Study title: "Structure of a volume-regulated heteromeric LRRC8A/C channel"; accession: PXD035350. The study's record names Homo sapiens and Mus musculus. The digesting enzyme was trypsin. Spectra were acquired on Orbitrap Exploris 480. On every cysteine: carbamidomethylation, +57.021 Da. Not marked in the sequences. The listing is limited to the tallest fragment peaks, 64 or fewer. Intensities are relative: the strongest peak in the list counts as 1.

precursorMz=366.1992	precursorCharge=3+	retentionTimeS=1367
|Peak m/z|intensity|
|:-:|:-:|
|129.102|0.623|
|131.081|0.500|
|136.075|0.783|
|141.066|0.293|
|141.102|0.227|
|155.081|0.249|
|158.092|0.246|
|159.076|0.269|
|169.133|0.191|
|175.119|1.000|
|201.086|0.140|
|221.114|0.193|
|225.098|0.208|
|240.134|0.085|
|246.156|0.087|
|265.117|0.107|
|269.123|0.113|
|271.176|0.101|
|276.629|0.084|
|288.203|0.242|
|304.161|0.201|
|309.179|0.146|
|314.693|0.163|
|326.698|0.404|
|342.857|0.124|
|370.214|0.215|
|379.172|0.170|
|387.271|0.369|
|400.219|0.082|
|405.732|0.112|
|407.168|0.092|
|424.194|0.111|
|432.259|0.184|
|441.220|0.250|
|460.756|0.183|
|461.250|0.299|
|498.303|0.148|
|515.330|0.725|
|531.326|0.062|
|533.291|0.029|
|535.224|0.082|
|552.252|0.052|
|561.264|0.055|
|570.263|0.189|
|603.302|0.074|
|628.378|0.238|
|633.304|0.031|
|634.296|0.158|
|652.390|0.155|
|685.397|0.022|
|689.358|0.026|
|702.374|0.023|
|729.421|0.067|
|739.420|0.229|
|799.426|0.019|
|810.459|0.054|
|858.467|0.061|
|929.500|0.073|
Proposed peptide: GTQASHQVLR
Posterior probability: 99%
Other candidates: none found
Molecular formula: C45H77N17O15 | Calculated monoisotopic mass: 1095.5785 Da | Mass error: -2.5 ppm | Measured neutral mass: 1095.576 Da | Residues whose order the peaks leave open: G1-T2
Peak assignments:
| m/z | ion |
|---|---|
| 131.081 | a2 |
| 141.066 | b2-H2O |
| 158.092 | y1-NH3 |
| 159.076 | b2 |
| 175.119 | y1 |
| 225.098 | int(SH) |
| 269.123 | b3-H2O |
| 271.176 | y2-NH3 |
| 288.203 | y2 |
| 326.698 | y5++ |
| 370.214 | y6++ |
| 387.271 | y3 |
| 405.732 | y7++ |
| 424.194 | int(QASH) |
| 460.756 | y8-H2O++ |
| 461.250 | y8-NH3++ |
| 498.303 | y4-NH3 |
| 515.330 | y4 |
| 652.390 | y5 |
| 739.420 | y6 |
| 810.459 | y7 |